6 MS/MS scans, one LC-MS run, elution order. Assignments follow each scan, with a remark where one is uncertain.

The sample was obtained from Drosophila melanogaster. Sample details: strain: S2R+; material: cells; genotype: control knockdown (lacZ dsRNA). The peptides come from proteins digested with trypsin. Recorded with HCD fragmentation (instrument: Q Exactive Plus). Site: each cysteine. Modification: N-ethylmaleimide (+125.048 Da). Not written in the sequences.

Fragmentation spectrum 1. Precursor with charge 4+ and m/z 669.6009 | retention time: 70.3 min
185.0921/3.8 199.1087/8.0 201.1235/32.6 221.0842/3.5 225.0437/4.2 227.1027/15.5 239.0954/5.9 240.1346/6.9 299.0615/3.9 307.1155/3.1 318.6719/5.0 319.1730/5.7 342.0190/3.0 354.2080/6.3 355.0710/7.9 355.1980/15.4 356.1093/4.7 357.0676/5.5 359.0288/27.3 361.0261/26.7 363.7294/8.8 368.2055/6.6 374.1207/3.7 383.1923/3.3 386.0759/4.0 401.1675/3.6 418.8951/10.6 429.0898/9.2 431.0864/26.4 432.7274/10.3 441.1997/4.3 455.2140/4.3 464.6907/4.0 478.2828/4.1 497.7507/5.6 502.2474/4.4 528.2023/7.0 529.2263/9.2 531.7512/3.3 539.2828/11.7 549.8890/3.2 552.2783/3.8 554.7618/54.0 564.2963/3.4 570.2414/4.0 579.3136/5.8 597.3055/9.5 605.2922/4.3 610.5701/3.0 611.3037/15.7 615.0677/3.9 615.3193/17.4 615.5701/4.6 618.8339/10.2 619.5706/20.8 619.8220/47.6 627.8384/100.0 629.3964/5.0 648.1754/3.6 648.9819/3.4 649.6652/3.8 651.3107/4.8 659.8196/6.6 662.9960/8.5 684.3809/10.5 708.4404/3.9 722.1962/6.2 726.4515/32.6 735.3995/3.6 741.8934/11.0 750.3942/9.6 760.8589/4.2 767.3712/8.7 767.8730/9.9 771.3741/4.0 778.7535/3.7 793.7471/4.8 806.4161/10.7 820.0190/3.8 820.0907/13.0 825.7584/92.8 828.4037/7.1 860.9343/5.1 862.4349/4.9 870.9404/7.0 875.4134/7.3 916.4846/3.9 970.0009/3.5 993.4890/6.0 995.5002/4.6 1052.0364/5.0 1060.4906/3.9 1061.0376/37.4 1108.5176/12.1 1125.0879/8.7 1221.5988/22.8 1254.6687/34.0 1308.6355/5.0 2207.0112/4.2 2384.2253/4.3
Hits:
1. TVPEKP[+15.9949]APVEEDIPSDTQPPKKEK - very low, 35%
2. TVPEKPAP[+15.9949]VEEDIPSDTQPPKKEK - very low, 35%
3. something else - very low, 30%
Precursor neutral mass: 2674.374 Da
Peak assignments, assuming the first: int P[+15.9949]A at 185.0921, int PE-CO at 199.1087, b_2 at 201.1235, int PE at 227.1027, int PEK at 355.1980, int EED-H2O at 356.1093, y_6²⁺ at 363.7294, int EED at 374.1207, int PSDT at 401.1675, y_11³⁺ at 418.8951, int PVEE at 455.2140, y_8²⁺ at 478.2828, int PSDTQ at 529.2263, int PEKP[+15.9949]A at 539.2828, int PVEED at 570.2414, y_10²⁺ at 579.3136, b_11²⁺ at 597.3055, y_11-H2O²⁺ at 618.8339, y_22⁴⁺ at 619.5706, y_22⁴⁺ iso1 at 619.8220, y_11²⁺ at 627.8384, y_5 at 629.3964, y_12²⁺ at 684.3809, y_6-H2O at 708.4404, y_6 at 726.4515, y_13²⁺ at 741.8934, y_20³⁺ at 750.3942, y_14²⁺ at 806.4161, y_22³⁺ at 825.7584, y_15²⁺ at 870.9404, y_19-H2O²⁺ at 1052.0364, y_19²⁺ at 1061.0376, y_20²⁺ at 1125.0879, y_11 at 1254.6687, b_12 at 1308.6355

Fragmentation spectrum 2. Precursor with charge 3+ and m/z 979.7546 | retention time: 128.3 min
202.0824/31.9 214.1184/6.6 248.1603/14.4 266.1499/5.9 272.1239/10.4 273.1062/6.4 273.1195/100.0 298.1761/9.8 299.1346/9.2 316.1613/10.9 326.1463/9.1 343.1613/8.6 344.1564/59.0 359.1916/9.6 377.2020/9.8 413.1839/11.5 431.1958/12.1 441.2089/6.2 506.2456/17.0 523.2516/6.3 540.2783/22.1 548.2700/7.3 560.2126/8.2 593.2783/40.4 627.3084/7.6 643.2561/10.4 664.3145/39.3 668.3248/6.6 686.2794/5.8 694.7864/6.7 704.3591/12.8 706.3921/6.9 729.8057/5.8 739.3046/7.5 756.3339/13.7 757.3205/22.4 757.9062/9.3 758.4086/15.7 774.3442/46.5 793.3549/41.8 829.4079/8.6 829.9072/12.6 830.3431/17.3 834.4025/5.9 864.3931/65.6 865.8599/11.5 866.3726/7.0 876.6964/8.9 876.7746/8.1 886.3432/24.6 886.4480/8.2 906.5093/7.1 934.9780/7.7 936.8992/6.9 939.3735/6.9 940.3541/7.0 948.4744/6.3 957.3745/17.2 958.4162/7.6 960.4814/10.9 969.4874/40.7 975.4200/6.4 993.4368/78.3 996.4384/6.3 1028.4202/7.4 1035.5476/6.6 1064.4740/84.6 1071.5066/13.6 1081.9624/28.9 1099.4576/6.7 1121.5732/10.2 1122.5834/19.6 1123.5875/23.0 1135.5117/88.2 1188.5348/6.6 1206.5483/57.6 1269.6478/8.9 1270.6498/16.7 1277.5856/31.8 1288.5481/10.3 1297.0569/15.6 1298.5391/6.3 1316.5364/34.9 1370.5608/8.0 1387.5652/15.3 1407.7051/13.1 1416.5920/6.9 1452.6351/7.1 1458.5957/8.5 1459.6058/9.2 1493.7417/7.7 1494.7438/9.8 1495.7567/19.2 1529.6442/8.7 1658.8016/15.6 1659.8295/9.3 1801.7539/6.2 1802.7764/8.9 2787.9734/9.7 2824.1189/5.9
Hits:
1. SNAAPVSM[+15.9949]PSLDDDNEAAAAEAEASEETK picked at isotope +1 - very high, 99%
Explained intensity: 62%; Precursor neutral mass: 2936.242 Da (M+1 peak); Stretches of unproven order: S1-N2, P9-L11, N15-E16, T28-K29
Peak assignments: b_2 at 202.0824, int AAA at 214.1184, y_2 at 248.1603, int EAA at 272.1239, b_3 at 273.1195, int PSL at 298.1761, a_4 at 316.1613, b_4-H2O at 326.1463, int EAAA at 343.1613, b_4 at 344.1564, y_3-H2O at 359.1916, y_3 at 377.2020, int PVSM[+15.9949] at 431.1958, b_5 at 441.2089, y_4 at 506.2456, b_6-NH3 at 523.2516, b_6 at 540.2783, y_5 at 593.2783, b_7 at 627.3084, int PSLDDD at 643.2561, y_6 at 664.3145, b_8-H2O at 756.3339, b_8-NH3 at 757.3205, b_8 at 774.3442, y_7 at 793.3549, y_8 at 864.3931, y_9-H2O at 975.4200, y_9 at 993.4368, y_10 at 1064.4740, b_11 at 1071.5066, y_21²⁺ at 1081.9624, y_11 at 1135.5117, y_12-H2O at 1188.5348, y_12 at 1206.5483, y_13 at 1277.5856, y_25-NH3²⁺ at 1288.5481, y_25²⁺ at 1297.0569, b_14 at 1416.5920, b_18 at 1801.7539

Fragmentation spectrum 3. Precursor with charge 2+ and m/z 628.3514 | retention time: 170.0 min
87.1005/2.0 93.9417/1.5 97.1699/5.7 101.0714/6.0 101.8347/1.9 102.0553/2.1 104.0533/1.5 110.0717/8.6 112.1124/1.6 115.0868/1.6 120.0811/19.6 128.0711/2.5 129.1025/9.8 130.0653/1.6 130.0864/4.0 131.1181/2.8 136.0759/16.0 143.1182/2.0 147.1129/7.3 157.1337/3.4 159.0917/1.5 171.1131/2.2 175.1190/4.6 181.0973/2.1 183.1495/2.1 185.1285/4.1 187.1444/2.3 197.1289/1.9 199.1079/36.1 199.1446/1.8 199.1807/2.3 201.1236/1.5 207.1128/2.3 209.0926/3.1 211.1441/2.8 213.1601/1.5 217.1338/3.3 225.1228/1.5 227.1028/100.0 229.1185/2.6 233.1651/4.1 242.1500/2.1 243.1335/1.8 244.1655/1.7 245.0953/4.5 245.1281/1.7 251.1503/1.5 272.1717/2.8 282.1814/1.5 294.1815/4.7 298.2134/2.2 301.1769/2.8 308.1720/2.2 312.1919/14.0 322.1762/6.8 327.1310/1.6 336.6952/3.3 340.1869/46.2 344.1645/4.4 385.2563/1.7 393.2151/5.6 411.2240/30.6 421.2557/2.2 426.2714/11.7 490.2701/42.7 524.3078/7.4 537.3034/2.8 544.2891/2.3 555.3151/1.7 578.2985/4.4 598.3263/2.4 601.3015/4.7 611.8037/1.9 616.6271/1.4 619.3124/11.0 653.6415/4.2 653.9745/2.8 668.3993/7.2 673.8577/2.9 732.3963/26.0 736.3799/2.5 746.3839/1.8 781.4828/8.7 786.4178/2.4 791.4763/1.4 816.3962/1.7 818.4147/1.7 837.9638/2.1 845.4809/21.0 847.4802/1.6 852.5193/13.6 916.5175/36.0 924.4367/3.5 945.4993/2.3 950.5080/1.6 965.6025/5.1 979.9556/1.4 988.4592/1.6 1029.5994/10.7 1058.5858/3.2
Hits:
1. [+26.0157]-EAIALLEPM[+15.9949]VK - high, 90%
Explained intensity: 72%; Precursor neutral mass: 1254.688 Da; Stretches of unproven order: E1-A2, M9-V10
Peak assignments: imm. E at 102.0553, imm. M at 104.0533, a_1 at 128.0711, y_1-H2O at 129.1025, y_1-NH3 at 130.0864, y_1 at 147.1129, int AI-CO at 157.1337, int AI at 185.1285, a_2 at 199.1079, b_2-H2O at 209.0926, int LE-H2O at 225.1228, b_2 at 227.1028, int LE at 243.1335, int PM[+15.9949] at 245.0953, int IAL at 298.2134, a_3 at 312.1919, b_3-H2O at 322.1762, b_3 at 340.1869, int PM[+15.9949]V at 344.1645, y_3 at 393.2151, b_4 at 411.2240, y_4-CH4SO at 426.2714, y_4 at 490.2701, b_5 at 524.3078, y_5-CH4SO at 555.3151, y_5-H2O at 601.3015, y_5 at 619.3124, y_6-CH4SO at 668.3993, y_6 at 732.3963, y_7-CH4SO at 781.4828, y_7 at 845.4809, y_8-CH4SO at 852.5193, y_8 at 916.5175, y_9-CH4SO at 965.6025, y_9 at 1029.5994

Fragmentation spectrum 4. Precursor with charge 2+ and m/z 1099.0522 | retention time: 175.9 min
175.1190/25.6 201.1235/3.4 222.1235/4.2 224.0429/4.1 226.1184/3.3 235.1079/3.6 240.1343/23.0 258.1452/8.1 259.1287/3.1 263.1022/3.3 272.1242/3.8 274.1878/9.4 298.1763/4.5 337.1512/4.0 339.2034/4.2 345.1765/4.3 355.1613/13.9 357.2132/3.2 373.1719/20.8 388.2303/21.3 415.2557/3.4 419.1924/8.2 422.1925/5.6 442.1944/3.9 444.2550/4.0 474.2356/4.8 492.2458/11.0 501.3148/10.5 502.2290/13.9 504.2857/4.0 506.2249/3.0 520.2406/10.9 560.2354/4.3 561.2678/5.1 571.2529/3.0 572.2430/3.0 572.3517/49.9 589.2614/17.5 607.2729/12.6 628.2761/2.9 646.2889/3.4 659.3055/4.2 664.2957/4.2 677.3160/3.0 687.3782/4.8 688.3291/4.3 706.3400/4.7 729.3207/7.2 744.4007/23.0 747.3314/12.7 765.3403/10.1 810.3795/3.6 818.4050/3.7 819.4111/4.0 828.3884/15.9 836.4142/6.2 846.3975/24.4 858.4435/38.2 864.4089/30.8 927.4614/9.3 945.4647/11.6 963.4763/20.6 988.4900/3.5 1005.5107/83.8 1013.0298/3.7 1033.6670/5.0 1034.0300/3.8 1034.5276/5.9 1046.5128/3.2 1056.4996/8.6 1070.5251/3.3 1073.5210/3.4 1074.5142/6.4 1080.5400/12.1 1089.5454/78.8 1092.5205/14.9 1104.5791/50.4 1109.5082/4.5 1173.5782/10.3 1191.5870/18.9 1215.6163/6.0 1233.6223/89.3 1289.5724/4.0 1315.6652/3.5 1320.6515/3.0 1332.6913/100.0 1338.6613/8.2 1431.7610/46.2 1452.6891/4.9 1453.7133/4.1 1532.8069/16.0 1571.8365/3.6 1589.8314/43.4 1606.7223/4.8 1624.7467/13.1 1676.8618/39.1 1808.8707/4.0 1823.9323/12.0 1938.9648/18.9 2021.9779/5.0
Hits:
1. EKDFSGTVVEVFNGDAINVR picked at isotope +1 - very high, 99%
Explained intensity: 85%; Precursor neutral mass: 2196.090 Da (M+1 peak); Stretches of unproven order: none
Peak assignments: y_1 at 175.1190, int TV at 201.1235, int FS at 235.1079, b_2-H2O at 240.1343, b_2 at 258.1452, int DF at 263.1022, y_2 at 274.1878, a_3 at 345.1765, b_3-H2O at 355.1613, int GTVV at 357.2132, b_3 at 373.1719, y_3 at 388.2303, a_4 at 492.2458, y_4 at 501.3148, b_4-H2O at 502.2290, b_4 at 520.2406, y_5 at 572.3517, b_5-H2O at 589.2614, b_5 at 607.2729, b_6-H2O at 646.2889, b_6 at 664.2957, y_6 at 687.3782, y_7 at 744.4007, b_7-H2O at 747.3314, b_7 at 765.3403, a_8 at 836.4142, b_8-H2O at 846.3975, y_8 at 858.4435, b_8 at 864.4089, b_9-H2O at 945.4647, b_9 at 963.4763, y_9-NH3 at 988.4900, y_9 at 1005.5107, y_19²⁺ at 1034.0300, y_19²⁺ iso1 at 1034.5276, b_10-H2O at 1074.5142, prec-H2O²⁺ at 1089.5454, b_10 at 1092.5205, y_10 at 1104.5791, b_11-H2O at 1173.5782, b_11 at 1191.5870, y_11-H2O at 1215.6163, y_11 at 1233.6223, y_12-NH3 at 1315.6652, b_12-H2O at 1320.6515, y_12 at 1332.6913, b_12 at 1338.6613, y_13 at 1431.7610, b_13 at 1452.6891, y_14 at 1532.8069, y_15 at 1589.8314, b_15 at 1624.7467, y_16 at 1676.8618, b_17 at 1808.8707, y_17 at 1823.9323, y_18 at 1938.9648, b_19 at 2021.9779

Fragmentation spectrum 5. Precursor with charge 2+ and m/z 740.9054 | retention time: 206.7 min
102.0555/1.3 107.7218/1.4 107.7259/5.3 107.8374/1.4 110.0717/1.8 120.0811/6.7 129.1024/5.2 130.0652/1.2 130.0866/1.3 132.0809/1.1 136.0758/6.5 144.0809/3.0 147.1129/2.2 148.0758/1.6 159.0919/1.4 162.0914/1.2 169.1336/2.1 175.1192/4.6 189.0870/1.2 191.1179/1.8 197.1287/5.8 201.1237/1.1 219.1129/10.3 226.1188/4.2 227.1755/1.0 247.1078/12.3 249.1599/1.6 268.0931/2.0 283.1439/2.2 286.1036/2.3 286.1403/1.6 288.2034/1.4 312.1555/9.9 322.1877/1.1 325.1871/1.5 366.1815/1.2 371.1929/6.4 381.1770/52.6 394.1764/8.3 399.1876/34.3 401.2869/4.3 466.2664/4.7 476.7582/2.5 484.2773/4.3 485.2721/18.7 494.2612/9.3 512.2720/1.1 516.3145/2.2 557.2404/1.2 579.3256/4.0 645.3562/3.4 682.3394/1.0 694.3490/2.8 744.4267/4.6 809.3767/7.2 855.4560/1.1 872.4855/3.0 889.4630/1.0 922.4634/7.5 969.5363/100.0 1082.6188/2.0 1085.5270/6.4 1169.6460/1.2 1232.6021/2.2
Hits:
1. [+26.0157]-LGDSIPQVEDLLR - high, 90%
Explained intensity: 70%; Precursor neutral mass: 1479.796 Da; Stretches of unproven order: L1-G2
Peak assignments: imm. E at 102.0555, a_2 at 169.1336, y_1 at 175.1192, b_2 at 197.1287, int SI at 201.1237, int PQ at 226.1188, int LL at 227.1755, y_2 at 288.2034, b_3 at 312.1555, int PQV at 325.1871, a_4 at 371.1929, b_4-H2O at 381.1770, b_4 at 399.1876, y_3 at 401.2869, y_8-NH3²⁺ at 476.7582, a_5 at 484.2773, y_8²⁺ at 485.2721, b_5-H2O at 494.2612, b_5 at 512.2720, y_4 at 516.3145, y_5 at 645.3562, int PQVEDL at 682.3394, y_6 at 744.4267, y_7-NH3 at 855.4560, y_7 at 872.4855, y_8 at 969.5363, y_9 at 1082.6188, y_10 at 1169.6460

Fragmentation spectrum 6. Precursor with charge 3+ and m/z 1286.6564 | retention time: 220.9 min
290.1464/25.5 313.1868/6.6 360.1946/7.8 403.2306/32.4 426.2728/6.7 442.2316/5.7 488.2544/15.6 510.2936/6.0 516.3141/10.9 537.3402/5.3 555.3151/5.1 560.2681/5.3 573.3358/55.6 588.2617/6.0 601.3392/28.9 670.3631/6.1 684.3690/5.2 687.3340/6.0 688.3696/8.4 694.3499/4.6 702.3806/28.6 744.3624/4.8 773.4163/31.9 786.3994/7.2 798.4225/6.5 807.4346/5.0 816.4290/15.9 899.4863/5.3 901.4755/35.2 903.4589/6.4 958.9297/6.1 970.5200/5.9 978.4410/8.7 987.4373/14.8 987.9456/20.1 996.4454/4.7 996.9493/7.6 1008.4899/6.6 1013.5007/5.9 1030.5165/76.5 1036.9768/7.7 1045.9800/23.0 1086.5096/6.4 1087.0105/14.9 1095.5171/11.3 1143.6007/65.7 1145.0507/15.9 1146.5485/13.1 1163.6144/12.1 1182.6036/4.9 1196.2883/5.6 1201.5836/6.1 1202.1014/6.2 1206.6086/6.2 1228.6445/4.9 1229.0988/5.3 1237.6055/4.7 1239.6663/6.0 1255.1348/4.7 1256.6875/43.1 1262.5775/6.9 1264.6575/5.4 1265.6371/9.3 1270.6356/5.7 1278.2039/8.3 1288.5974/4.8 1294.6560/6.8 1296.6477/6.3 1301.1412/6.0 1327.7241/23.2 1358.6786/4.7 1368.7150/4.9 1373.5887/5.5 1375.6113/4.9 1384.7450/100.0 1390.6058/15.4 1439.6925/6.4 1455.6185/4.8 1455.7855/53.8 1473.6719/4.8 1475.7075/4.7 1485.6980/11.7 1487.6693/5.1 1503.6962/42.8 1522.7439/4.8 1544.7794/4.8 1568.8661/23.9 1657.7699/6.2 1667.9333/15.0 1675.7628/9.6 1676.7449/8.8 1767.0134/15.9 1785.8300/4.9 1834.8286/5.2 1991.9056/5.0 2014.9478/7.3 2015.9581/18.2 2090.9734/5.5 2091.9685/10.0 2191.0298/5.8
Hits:
1. LM[+15.9949]VQLSQSQDDEIGDGTTGVVVLAGALLEQAEGLIDR picked at isotope +1 - very high, 99%
Explained intensity: 67%; Precursor neutral mass: 3856.947 Da (M+1 peak); Stretches of unproven order: L1-V3, Q9-D10, D11-E12, G14-D15, G16-G19, D36-R37
Peak assignments: y_2 at 290.1464, int LAGA at 313.1868, b_3 at 360.1946, y_3 at 403.2306, y_8-H2O²⁺ at 442.2316, b_4 at 488.2544, y_4 at 516.3141, b_5-CH4SO at 537.3402, y_5 at 573.3358, b_5 at 601.3392, b_6-H2O at 670.3631, y_6-H2O at 684.3690, b_6 at 688.3696, y_6 at 702.3806, y_7 at 773.4163, b_7-H2O at 798.4225, b_7 at 816.4290, y_8 at 901.4755, b_8 at 903.4589, b_9-H2O at 1013.5007, y_9 at 1030.5165, y_10 at 1143.6007, b_10 at 1146.5485, y_11-NH3 at 1239.6663, y_11 at 1256.6875, y_12 at 1327.7241, b_12-NH3 at 1373.5887, y_13 at 1384.7450, b_12 at 1390.6058, y_14 at 1455.7855, a_13 at 1475.7075, b_13-H2O at 1485.6980, b_13 at 1503.6962, y_15 at 1568.8661, y_16 at 1667.9333, b_15 at 1675.7628, y_17 at 1767.0134, b_19 at 1991.9056, b_20 at 2090.9734, b_20 iso1 at 2091.9685